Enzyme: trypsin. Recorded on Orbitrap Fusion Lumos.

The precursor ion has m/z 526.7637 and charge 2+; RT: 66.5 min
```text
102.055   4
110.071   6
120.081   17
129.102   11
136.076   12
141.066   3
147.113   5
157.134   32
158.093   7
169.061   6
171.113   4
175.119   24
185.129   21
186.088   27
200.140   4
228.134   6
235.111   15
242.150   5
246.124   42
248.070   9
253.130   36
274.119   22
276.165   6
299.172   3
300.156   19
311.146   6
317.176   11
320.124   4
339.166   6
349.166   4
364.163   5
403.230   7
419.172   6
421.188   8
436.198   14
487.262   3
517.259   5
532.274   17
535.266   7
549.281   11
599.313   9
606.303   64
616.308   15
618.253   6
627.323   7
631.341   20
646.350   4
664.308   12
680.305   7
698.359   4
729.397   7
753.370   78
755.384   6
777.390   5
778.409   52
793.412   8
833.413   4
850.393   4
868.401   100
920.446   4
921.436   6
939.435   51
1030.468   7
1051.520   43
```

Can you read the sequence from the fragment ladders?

Neutral mass 1051.513 Da (precursor m/z 526.7637, 2+).

The y-ion series, read from the C-terminus, with a start of 19.018 (water plus a proton):
y1 175.119: +156.101 = R
y2 276.165: +101.046 = T
y3 436.198: +160.033 = C(+57.02)
y4 549.281: +113.083 = L/I
y5 606.303: +57.022 = G
y6 753.370: +147.067 = F
y7 868.401: +115.031 = D
y8 939.435: +71.034 = A
Subtract the last y ion from the whole peptide (MH+): 113.09 = L/I

Stepping through the b ions from the N-terminus, beginning from a proton (1.007):
b2 185.129: +184.122 = possibly A + L/I (order not shown)
b3 300.156: +115.027 = D

The peptide in the match is LADFGLC[Carbamidomethyl]TR, at 1051.512 Da by calculation. Note that the steps do not separate L from I.

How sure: very high, 99%
Assigned peaks:
| m/z | ion |
|---|---|
| 120.081 | imm F |
| 157.134 | a2 |
| 158.093 | y1-NH3 |
| 171.113 | int GL |
| 175.119 | y1 |
| 185.129 | b2 |
| 276.165 | y2 |
| 300.156 | b3 |
| 320.124 | int DFG |
| 419.172 | y3-NH3 |
| 436.198 | y3 |
| 549.281 | y4 |
| 599.313 | b6-H2O |
| 606.303 | y5 |
| 753.370 | y6 |
| 850.393 | y7-H2O |
| 868.401 | y7 |
| 939.435 | y8 |